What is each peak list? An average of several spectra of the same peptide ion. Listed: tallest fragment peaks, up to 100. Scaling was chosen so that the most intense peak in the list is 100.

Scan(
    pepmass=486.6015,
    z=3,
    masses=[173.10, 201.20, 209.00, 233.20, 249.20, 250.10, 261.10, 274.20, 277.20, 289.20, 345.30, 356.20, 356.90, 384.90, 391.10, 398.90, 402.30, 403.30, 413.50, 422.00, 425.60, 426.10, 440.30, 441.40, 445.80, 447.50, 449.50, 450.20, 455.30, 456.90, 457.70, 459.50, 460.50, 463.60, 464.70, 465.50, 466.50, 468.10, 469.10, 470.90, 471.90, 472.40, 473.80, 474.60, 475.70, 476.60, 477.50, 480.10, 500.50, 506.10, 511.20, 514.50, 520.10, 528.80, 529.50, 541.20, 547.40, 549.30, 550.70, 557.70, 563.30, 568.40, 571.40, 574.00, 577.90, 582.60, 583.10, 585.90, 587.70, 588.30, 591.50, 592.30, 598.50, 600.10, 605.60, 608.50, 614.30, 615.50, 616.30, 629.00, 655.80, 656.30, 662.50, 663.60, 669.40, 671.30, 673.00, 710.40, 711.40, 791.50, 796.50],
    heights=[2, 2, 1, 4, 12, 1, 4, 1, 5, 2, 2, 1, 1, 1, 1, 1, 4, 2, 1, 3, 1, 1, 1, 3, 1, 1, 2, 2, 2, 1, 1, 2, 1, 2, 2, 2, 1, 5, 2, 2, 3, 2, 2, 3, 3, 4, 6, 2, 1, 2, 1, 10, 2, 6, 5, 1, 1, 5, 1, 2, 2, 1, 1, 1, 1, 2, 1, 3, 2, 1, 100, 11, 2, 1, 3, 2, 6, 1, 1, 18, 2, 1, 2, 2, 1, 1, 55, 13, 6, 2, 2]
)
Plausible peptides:
#1 IYGPHVELFINR [firm, 99%]
Modifications: none; Calculated monoisotopic mass: 1456.7827 Da; Explained intensity: 50%; Protein match: Choline kinase (SPAC13G7.12c, Q10276); Position in protein: 94-105; Residues the ladder does not order: G3-P4, H5-L8, I10-R12
Assigned peaks: y10^2+ 591.50 | y11^2+ 673.00 | a2 249.20 | y8^2+ 514.50 | b9^2+ 528.80 | b2 277.20 | y4 549.30 | y3 402.30

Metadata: The origin of the sample is Schizosaccharomyces pombe. MS/MS fragmentation: CID. Fragment masses are of low resolution, good to about 0.5 m/z.